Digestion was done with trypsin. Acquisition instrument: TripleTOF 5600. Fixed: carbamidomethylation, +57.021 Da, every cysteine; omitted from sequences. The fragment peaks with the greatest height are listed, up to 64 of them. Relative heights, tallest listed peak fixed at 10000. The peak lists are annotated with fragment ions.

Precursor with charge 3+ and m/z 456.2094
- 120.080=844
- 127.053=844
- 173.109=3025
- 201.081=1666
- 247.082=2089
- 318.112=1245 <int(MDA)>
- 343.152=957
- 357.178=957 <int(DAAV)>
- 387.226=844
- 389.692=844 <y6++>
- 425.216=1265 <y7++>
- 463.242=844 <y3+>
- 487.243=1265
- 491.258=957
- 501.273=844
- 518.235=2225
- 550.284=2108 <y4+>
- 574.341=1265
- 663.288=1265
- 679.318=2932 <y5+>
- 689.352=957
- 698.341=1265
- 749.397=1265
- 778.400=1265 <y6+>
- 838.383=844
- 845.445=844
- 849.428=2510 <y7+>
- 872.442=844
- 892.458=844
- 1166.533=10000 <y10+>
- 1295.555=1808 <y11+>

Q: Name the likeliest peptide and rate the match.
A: AEMDAAVESCKR - confident

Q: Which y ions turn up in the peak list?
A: y3, y4, y5, y6, y7, y10 and y11.

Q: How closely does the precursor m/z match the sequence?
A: The m/z should be 456.2078 in theory, so the error is +3.4 ppm.

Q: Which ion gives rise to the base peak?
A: The signal at m/z 1166.533 corresponds to y10+, namely the last 10 residues (MDAAVESCKR), charge 1+.